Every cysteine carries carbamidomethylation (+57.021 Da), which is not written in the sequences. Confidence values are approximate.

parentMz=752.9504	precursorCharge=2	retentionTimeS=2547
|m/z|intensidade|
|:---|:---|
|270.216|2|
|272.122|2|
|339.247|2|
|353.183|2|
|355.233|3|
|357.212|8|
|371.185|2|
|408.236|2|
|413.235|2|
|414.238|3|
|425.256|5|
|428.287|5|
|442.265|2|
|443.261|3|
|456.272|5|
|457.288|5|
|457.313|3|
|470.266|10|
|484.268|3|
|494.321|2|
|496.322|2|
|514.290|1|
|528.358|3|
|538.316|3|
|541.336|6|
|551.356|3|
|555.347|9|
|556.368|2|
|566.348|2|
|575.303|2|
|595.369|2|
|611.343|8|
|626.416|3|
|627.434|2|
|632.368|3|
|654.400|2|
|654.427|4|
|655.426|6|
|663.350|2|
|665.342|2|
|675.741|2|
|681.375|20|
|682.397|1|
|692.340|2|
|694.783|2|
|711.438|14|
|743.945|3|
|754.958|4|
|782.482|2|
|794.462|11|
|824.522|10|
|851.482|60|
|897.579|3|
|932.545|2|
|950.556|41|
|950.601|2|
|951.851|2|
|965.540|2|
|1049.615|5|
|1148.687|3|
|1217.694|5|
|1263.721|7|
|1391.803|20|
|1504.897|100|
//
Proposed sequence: IKDVVVGIAGQHIR - 99%
Modifications: none; Molecular formula: C67H117N21O18; Explained intensity: 74%; Bonds covered: 10 of 13; Protein: Cell division protein FtsA (ftsA, A0A1M5FU04); Location: 73-86; Measured neutral mass: 1503.886 Da; Residues the ladder does not order: A9-Q11, I13-R14
Peak assignments: 1504.90 prec+ | 851.48 y8+ | 950.56 y9+ | 1391.80 y13+ | 681.38 y6+ | 711.44 b7+ | 794.46 y7+ | 824.52 b8+ | 555.35 b5+ | 357.21 b3+ | 1263.72 y12+ | 1049.62 y10+ | 425.26 y3+ | 1217.69 b12+ | 654.43 b6+ | 743.95 prec-H2O++ | 355.23 VVVG internal | 1148.69 y11+ | 538.32 b5-NH3+ | 632.37 y12++ | 413.24 DVVV internal | 408.24 y3-NH3+ | 442.27 KDVV internal

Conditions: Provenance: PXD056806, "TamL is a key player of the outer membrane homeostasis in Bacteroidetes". Sample from Flavobacterium johnsoniae. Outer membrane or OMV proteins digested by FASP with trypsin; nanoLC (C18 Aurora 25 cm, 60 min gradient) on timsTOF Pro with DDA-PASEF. Recorded for this sample: medium: CYE medium. Digest: trypsin. The data come from timsTOF Pro.